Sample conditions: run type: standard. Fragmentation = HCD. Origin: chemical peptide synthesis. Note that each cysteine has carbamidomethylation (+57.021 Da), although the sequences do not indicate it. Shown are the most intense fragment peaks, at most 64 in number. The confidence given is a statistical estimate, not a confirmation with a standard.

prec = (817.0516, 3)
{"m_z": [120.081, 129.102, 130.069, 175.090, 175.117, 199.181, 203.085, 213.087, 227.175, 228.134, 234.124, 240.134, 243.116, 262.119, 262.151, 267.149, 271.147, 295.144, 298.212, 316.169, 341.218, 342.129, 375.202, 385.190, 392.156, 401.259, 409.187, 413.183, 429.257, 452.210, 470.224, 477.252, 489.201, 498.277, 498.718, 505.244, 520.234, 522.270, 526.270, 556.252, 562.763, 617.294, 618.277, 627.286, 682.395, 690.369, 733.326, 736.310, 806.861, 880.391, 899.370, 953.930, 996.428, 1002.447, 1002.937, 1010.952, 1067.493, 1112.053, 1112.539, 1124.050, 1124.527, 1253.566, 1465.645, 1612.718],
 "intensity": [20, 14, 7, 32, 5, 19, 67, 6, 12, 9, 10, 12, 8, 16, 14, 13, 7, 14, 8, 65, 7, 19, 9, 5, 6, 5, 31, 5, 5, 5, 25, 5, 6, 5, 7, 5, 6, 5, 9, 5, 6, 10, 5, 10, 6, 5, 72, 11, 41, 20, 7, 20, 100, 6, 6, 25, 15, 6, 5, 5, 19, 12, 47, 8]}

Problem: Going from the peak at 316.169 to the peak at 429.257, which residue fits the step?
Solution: The difference is 113.088, which corresponds to leucine or isoleucine (L/I), residue mass 113.084.

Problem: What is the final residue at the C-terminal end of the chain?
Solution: The residue is arginine (R).

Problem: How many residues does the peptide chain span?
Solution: Length: 20 residues.

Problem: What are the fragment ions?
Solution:
m/z 996.43: y8
m/z 733.33: y12(2+)
m/z 203.09: b2
m/z 316.17: b3
m/z 1465.65: y12
m/z 806.86: y13(2+)
m/z 175.09: a2
m/z 409.19: internal NFF
m/z 1010.95: y16(2+)
m/z 470.22: internal PDEK
m/z 953.93: y15(2+)
m/z 120.08: imm(F)
m/z 880.39: y14(2+)
m/z 199.18: internal LL-CO
m/z 342.13: internal PDE
m/z 1124.53: y9
m/z 262.12: internal NF
m/z 1067.49: y17(2+)
m/z 262.15: y2
m/z 295.14: internal FF
m/z 267.15: internal FF-CO
m/z 227.18: internal LL
m/z 1253.57: y10
m/z 736.31: y6
m/z 627.29: y10(2+)
m/z 234.12: internal NF-CO
m/z 228.13: internal LN
m/z 375.20: internal LNF
m/z 526.27: b5-NH3
m/z 1612.72: y13
m/z 298.21: internal ALL
m/z 341.22: internal LLN
m/z 899.37: y7
m/z 498.72: y8(2+)
m/z 489.20: internal FPDE
m/z 213.09: internal PD
m/z 562.76: y9(2+)
m/z 520.23: y4
m/z 1002.45: y16-NH3(2+)
m/z 175.12: y1
m/z 618.28: y10-H2O(2+)
m/z 522.27: internal LNFF
m/z 401.26: a4
m/z 690.37: b6
m/z 556.25: internal NFFF
m/z 429.26: b4

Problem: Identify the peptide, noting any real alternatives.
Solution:
- MALLNFFFPDEKPYSEEESR, 99%

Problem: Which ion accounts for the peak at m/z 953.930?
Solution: The peak at m/z 953.930 is the ion y15(2+), which here means the last 15 residues (FFFPDEKPYSEEESR), charge 2+.

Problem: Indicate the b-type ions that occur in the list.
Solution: b2, b3, b4 and b6.

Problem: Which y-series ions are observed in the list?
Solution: y1, y2, y4, y6, y7, y8, y9, y10, y12, y13, y14, y15, y16 and y17.

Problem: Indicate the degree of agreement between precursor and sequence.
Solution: Theoretical m/z = 817.0509, thus error = +0.9 ppm.